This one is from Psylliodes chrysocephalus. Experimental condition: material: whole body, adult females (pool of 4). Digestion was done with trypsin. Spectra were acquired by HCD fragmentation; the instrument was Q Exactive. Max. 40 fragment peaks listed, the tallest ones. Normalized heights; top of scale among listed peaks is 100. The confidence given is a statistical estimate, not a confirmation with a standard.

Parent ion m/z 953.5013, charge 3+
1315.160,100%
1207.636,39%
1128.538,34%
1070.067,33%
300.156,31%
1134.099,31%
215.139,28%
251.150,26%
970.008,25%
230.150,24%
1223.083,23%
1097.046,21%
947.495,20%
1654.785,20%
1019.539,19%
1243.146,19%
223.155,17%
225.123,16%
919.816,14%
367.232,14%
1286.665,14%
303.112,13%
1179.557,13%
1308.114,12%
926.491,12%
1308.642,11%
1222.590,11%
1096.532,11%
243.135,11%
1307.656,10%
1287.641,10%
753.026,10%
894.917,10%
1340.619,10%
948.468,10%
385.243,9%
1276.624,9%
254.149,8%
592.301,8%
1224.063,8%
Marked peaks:
- y15^2+, 926.491
- y16^2+, 970.008
- y17^2+, 1019.539
- y18^2+, 1070.067
- y19^2+, 1134.099
- y21^2+, 1243.146
- y22^2+, 1286.665
- y24^3+, 919.816
- b2, 230.150
- b12, 1207.636
- p-H2O^3+, 947.495
- internal TL, 215.139
ID: TKGSAFQTVSSLYREQLNNLMTTLR
Conf.: probable, 90%
Could also be: none close
PTMs: none | Molecular formula: C123H204N36O40S | Monoisotopic mass: 2857.4756 Da | Mass error: +2.3 ppm | Explained intensity: 36% | Bond coverage: 10 of 24 | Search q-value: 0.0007 | Protein match: Myosin motor domain-containing protein (PSYICH_LOCUS1747, A0A9P0CIC5) | Species: Psylliodes chrysocephalus | Measured neutral mass: 2857.482 Da